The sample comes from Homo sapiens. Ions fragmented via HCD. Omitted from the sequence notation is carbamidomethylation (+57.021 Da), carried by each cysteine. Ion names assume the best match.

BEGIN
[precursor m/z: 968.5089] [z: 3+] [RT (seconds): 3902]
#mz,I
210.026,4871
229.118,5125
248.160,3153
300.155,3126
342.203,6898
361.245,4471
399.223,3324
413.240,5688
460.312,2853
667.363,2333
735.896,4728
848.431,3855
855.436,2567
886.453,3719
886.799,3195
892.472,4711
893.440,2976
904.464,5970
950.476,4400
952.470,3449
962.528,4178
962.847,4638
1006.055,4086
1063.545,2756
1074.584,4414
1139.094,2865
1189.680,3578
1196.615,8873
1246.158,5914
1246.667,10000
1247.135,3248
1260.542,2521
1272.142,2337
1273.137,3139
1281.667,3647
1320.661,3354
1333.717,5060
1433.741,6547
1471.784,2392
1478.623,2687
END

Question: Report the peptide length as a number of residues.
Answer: 27 residues in total.

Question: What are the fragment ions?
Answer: y23^2 M+1 at 1246.667, y22^2 at 1196.615, b3 at 342.203, b13 at 1433.741, y23^2 at 1246.158, b4 at 413.240, b2 at 229.118, y13 at 1333.717, y14^2 at 735.896, y25^3 at 892.472, p-NH3^3 at 962.847, y3 at 361.245, y20^2 at 1074.584, y19^2 at 1006.055, y24^2 at 1281.667, y11 at 1189.680, b12 at 1320.661, internal DLAV at 399.223, y2 at 248.160, y24-NH3^2 at 1273.137, internal DLA at 300.155, b8 at 893.440, y21^2 at 1139.094, y4 at 460.312, b10 at 1063.545, b24^2 at 1272.142, y13^2 at 667.363

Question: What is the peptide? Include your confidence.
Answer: IDLAVDEHGLWAIHSGPGTHSHLVLTK
Probability correct: 0.99